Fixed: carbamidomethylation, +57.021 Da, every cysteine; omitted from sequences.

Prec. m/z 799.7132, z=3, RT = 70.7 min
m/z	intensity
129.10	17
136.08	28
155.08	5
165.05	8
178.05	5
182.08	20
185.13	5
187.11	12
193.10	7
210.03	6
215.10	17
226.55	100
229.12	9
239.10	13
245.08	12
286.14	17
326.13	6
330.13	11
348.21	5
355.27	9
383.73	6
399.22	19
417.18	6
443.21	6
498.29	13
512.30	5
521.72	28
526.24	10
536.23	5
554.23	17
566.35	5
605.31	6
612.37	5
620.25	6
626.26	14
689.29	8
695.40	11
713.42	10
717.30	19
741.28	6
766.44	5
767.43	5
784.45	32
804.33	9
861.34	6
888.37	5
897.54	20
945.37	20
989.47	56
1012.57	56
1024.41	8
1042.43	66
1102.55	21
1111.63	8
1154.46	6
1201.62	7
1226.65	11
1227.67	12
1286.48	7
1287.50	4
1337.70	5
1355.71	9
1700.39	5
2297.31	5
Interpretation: KLIEQTAIDVDEPGFDHYSGY
Posterior probability: 99%
Mods: none
Share of listed intensity explained: 62%
Cleavages seen: 16 of 20
Protein: Peptidase S8 (CBS1_04240, A0ABX5QRB4)
Position in protein: 430-450
Species: Fervidobacterium changbaicum
Observed mass: 2396.118 Da
Residues whose order the peaks leave open: K1-I3, E4-Q5, H17-Y18
What each peak is:
129.10	17	unknown
136.08	28	Y immonium
155.08	5	internal-PG
165.05	8	unknown
178.05	5	unknown
182.08	20	y1
185.13	5	internal-AI
187.11	12	internal-DV-CO
193.10	7	unknown
210.03	6	unknown
215.10	17	internal-DV
226.55	100	unknown
229.12	9	internal-ID
239.10	13	y2
245.08	12	internal-DE
286.14	17	unknown
326.13	6	y3
330.13	11	internal-DVD
348.21	5	b6-H2O^2
355.27	9	b3
383.73	6	b7-H2O^2
399.22	19	internal-AIDV
417.18	6	internal-PGFD
443.21	6	unknown
498.29	13	unknown
512.30	5	unknown
521.72	28	y9^2
526.24	10	unknown
536.23	5	unknown
554.23	17	internal-PGFDH
566.35	5	unknown
605.31	6	b11-NH3^2
612.37	5	b5
620.25	6	unknown
626.26	14	y5
689.29	8	unknown
695.40	11	b6-H2O
713.42	10	b6
717.30	19	internal-PGFDHY
741.28	6	y6
766.44	5	b7-H2O
767.43	5	b7-NH3
784.45	32	b7
804.33	9	unknown
861.34	6	unknown
888.37	5	y7
897.54	20	b8
945.37	20	y8
989.47	56	unknown
1012.57	56	b9
1024.41	8	y9-H2O
1042.43	66	y9
1102.55	21	unknown
1111.63	8	b10
1154.46	6	unknown
1201.62	7	unknown
1226.65	11	b11
1227.67	12	unknown
1286.48	7	y11
1287.50	4	unknown
1337.70	5	b12-H2O
1355.71	9	b12
1700.39	5	unknown
2297.31	5	unknown

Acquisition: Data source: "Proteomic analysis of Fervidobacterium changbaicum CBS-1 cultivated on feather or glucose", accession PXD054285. The sample is from Fervidobacterium changbaicum. Cleavage enzyme: trypsin. Acquisition was done on Orbitrap Exploris 480.